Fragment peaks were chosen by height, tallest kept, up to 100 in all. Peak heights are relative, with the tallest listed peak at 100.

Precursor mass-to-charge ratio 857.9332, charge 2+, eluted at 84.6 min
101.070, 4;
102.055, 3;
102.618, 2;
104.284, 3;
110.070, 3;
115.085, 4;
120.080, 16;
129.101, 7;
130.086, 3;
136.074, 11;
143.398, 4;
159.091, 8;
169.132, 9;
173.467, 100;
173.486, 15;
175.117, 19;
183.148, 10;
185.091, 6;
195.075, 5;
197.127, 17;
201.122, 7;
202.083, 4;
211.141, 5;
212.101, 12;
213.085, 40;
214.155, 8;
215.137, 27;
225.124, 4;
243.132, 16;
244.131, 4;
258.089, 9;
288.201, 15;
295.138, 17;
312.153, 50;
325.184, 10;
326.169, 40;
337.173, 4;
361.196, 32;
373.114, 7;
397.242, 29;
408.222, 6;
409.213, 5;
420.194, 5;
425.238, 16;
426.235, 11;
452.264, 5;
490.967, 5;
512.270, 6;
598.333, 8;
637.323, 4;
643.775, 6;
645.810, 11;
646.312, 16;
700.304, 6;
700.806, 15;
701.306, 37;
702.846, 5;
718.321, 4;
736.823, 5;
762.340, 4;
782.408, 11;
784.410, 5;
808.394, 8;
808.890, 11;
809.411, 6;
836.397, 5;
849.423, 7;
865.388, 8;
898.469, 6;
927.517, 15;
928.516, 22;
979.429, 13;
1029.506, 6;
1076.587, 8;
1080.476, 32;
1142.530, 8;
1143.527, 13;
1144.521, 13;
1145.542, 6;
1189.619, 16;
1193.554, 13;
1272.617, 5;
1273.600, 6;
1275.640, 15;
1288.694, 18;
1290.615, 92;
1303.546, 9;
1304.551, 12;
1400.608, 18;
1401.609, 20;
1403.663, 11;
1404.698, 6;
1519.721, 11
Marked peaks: 175.12 [y(1)], 361.20 [y(2)], 718.32 [y(5)], 865.39 [y(6)], 979.43 [y(7)], 1080.48 [y(8)], 1193.55 [y(9)], 1290.62 [y(10)], 645.81 [y(10)^2], 808.39 [y(13)^2], 197.13 [b(2)], 312.15 [b(3)], 425.24 [b(4)], 700.30 [y(5)-18], 169.13 [a(2)], 397.24 [a(4)], 326.17 [int. PDL], 101.07 [imm. Q], 120.08 [imm. F], 159.09 [imm. W], 646.31 [y(10)^2 iso1], 808.89 [y(13)^2 iso1]
Peptide: VPDLPITNFNQDWR
Confidence in the match: 0.99
Could also be: -
Mods: none
Monoisotopic mass: 1713.8475 Da
Mass error: +2.6 ppm
Bond coverage: 11 of 13
Protein: Filamin-B (H4Q32_023159, A0ABQ8M7X5)
Protein's organism: Labeo rohita

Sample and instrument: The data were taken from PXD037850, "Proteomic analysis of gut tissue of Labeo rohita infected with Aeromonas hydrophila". The sample is from Labeo rohita. Enzymatic digestion was performed using trypsin. Acquisition details: instrument Orbitrap Fusion, fragmentation HCD.